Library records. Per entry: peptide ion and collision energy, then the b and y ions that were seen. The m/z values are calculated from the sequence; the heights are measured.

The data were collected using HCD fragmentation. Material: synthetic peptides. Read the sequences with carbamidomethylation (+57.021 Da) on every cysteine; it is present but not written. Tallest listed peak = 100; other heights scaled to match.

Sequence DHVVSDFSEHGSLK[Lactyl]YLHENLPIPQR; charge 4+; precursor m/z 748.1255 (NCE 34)
175.119 24 y1
226.119 4 b4++
253.093 100 b2
305.687 2 y5++
352.162 43 b3
400.230 25 y3
451.230 9 b4
513.314 2 y4
538.262 3 b5
552.301 11 y9++
577.249 2 b10++
608.844 2 y10++
610.367 62 y5
649.276 3 b12++
653.289 5 b6
658.690 5 y16+++
690.375 3 y11++
705.818 2 b13++
718.336 4 b18+++
723.451 9 y6
756.350 5 b19+++
779.738 6 y19+++
790.433 2 y12++
794.045 3 b20+++
800.357 4 b7
805.876 9 b14++
818.080 2 y20+++
837.494 25 y7
846.975 2 y13++
847.091 6 y21+++
880.114 17 y22+++
887.389 6 b8
887.408 6 b15++
890.491 3 y14++
913.136 9 y23+++
919.002 16 y15++
966.537 23 y8
987.531 12 y16++
1095.569 5 y18++
1103.596 18 y9
1216.680 6 y10
1270.132 4 y21++
1379.743 5 y11
1579.859 3 y12

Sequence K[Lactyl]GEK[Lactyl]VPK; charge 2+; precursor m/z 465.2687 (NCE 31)
147.113 18 y1
244.166 100 y2
258.145 15 b2
294.155 1 b4++
343.234 9 y3
343.690 1 b5++
365.211 1 y6++
387.187 32 b3
543.350 8 y4
587.304 22 b4
672.393 16 y5
686.372 18 b5
729.414 42 y6
783.425 1 b6

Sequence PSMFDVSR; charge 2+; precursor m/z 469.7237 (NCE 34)
175.119 33 y1
185.092 23 b2
262.151 6 y2
316.133 3 b3
361.219 33 y3
476.246 17 y4
623.315 36 y5
754.355 41 y6
841.387 100 y7